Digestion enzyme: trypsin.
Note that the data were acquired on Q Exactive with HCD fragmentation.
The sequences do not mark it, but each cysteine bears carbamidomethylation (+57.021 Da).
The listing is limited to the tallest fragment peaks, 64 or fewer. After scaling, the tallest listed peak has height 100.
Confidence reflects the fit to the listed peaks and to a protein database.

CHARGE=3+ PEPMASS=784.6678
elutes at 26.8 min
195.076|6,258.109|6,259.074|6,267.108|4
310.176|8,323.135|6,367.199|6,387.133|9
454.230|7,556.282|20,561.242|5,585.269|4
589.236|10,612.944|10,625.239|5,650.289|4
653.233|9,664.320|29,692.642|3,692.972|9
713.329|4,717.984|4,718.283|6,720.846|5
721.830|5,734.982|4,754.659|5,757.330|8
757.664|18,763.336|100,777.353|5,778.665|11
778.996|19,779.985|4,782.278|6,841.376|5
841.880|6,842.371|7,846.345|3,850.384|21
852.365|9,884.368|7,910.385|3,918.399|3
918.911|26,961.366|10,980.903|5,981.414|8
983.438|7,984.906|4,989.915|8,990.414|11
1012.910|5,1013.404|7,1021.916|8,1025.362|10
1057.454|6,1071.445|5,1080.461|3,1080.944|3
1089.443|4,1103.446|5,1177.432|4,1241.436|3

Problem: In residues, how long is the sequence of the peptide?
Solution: 19 amino acid residues.

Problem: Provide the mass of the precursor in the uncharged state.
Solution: It is 2350.982 Da, since (m/z − 1.00728) × 3 gives that value.

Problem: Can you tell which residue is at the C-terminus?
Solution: Lysine, K.

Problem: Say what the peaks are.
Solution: 310.176 y2, 367.199 y3, 454.230 y4, 585.269 y5, 713.329 y6, 842.371 y7, 556.282 y9(2+), 664.320 y11(2+), 721.830 y12(2+), 850.384 y14(2+), 918.911 y15(2+), 983.438 y16(2+), 259.074 b2, 387.133 b3, 653.233 b5, 782.278 b6, 1025.362 b8, 1241.436 b10, 884.368 b14(2+), 1021.916 b17(2+), 1103.446 b18(2+), 777.353 y13-NH3(2+), 841.376 y14-H2O(2+), 195.076 b2-CH4SO, 323.135 b3-CH4SO, 589.236 b5-CH4SO, 718.283 b6-CH4SO, 961.366 b8-CH4SO, 1177.432 b10-CH4SO, 1012.910 b17-H2O(2+), 1013.404 b17-NH3(2+), 625.239 a5, 763.336 parent-CH4SO(3+), 778.665 parent-H2O(3+), 778.996 parent-NH3(3+), 258.109 internal QE, 267.108 internal EH, 841.880 y14-H2O(2+) 13C

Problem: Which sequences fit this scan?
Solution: [Gln->pyro-Glu]-QM[Oxidation]QEHEQDSELREQMSGYK - 99%